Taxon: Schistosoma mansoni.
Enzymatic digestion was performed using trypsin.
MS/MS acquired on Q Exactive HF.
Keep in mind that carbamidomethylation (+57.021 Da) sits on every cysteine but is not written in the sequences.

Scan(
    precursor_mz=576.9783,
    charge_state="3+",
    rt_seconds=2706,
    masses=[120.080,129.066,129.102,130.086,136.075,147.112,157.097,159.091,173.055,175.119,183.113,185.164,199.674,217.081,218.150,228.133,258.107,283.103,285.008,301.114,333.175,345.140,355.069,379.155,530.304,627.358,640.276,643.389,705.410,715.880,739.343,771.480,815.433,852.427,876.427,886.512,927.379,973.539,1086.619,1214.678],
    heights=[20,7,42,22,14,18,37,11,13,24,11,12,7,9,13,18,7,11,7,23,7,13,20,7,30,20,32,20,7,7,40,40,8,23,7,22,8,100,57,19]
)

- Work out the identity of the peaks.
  {"internal GA": 129.066, "a2": 129.102, "b2": 157.097, "y1": 175.119, "internal SE": 217.081, "b3": 228.133, "internal EQ": 258.107, "internal SEQ": 345.140, "y4": 530.304, "y5": 643.389, "y12++": 715.880, "y6": 771.480, "y15++": 815.433, "y7": 886.512, "y8": 973.539, "y9": 1086.619, "y10": 1214.678}

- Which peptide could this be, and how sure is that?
  - VGAASEQLSDKLNQLR (almost certain, 99%)
Probable second peptide in the scan: DGQIVCFDAK, charge 2, m/z 576.77; its peaks: y1 147.112, b2 173.055, y2 218.150, b3 301.114, y3 333.175, y5 640.276, y6 739.343, y7 852.427